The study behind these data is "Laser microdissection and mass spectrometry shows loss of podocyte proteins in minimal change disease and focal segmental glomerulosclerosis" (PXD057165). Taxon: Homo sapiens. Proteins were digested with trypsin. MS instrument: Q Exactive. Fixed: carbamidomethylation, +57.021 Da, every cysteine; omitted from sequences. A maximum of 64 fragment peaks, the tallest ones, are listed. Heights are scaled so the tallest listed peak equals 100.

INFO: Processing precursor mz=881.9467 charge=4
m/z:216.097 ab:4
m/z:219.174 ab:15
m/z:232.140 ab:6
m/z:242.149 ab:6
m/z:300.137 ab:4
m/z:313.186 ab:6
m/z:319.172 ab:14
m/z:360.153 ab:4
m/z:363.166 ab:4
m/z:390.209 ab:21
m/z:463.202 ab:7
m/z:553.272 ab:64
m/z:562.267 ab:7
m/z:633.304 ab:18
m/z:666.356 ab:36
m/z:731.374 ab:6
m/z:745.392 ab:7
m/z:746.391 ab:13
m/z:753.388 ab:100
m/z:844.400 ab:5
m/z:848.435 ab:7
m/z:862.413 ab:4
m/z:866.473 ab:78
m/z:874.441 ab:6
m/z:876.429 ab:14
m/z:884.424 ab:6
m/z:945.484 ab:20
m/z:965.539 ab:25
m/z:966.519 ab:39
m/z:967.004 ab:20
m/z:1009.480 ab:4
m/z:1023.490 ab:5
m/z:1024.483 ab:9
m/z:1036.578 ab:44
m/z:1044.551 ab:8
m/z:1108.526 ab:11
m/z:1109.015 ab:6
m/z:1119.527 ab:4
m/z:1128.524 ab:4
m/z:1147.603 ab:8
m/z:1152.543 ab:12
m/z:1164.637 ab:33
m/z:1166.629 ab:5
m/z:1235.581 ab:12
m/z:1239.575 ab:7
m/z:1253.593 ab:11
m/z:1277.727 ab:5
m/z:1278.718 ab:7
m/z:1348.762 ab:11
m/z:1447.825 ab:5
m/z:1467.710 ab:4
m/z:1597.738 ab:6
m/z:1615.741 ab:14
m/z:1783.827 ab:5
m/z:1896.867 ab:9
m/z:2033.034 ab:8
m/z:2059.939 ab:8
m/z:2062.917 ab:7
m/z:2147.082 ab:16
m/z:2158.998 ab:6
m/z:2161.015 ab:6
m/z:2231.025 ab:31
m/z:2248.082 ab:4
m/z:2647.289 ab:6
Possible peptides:
1. EKMTQIMFETFNVPAM[Oxidation]YVAIQAVLSLYASGR - 98%
Modifications: oxidation on M16 | Calculated monoisotopic mass: 3523.7554 Da | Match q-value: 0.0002 | Observed mass: 3523.758 Da | Order not shown by the fragments: E1-I6, E9-T10, F11-A15, M16-Y17, G30-R31
What each peak is: [(216.097, "internal ASG"), (232.140, "y(2)"), (242.149, "internal QI"), (313.186, "internal AIQ"), (319.172, "y(3)"), (363.166, "internal TFN"), (390.209, "y(4)"), (553.272, "y(5)"), (666.356, "y(6)"), (731.374, "b(6)"), (753.388, "y(7)"), (844.400, "b(7)-H2O"), (862.413, "b(7)"), (866.473, "y(8)"), (884.424, "b(15)++"), (965.539, "y(9)"), (1009.480, "b(8)"), (1036.578, "y(10)"), (1147.603, "y(11)-NH3"), (1164.637, "y(11)"), (1239.575, "b(10)"), (1277.727, "y(12)"), (1348.762, "y(13)"), (1447.825, "y(14)"), (1896.867, "b(16)-H2O"), (2059.939, "b(17)-H2O"), (2158.998, "b(18)-H2O"), (2231.025, "b(19)-NH3")]